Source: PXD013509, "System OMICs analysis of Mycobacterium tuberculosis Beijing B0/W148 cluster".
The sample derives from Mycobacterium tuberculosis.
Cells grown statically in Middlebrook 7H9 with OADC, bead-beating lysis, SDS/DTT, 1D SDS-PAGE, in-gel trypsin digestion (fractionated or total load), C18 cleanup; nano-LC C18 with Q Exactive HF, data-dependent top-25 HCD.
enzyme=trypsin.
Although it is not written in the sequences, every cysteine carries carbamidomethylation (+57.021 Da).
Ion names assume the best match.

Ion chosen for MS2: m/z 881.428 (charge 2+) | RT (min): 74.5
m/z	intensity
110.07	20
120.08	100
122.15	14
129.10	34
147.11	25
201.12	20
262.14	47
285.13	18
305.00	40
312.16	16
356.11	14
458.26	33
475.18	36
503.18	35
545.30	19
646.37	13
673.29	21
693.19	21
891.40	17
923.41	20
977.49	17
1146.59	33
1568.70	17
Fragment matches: 147.11 = y1+; 262.14 = y2+; 458.26 = y4+; 545.30 = y5+; 1146.59 = y10+; 356.11 = b3+; 503.18 = b4+; 673.29 = b6+; 923.41 = b8+; 129.10 = y1-H2O+; 312.16 = internal PVD; 110.07 = Imm-H; 120.08 = Imm-F
Rank 1: [Gln->pyro-Glu]-QEDFIGIHFFSPVDK
Estimated probability: 99%
Alternatives: -
Mods: cyclisation to pyroglutamate on the N-terminus
Calculated mass: 1760.8410 Da
Intensity explained: 66%
Bond coverage: 9 of 14
Neutral mass: 1760.841 Da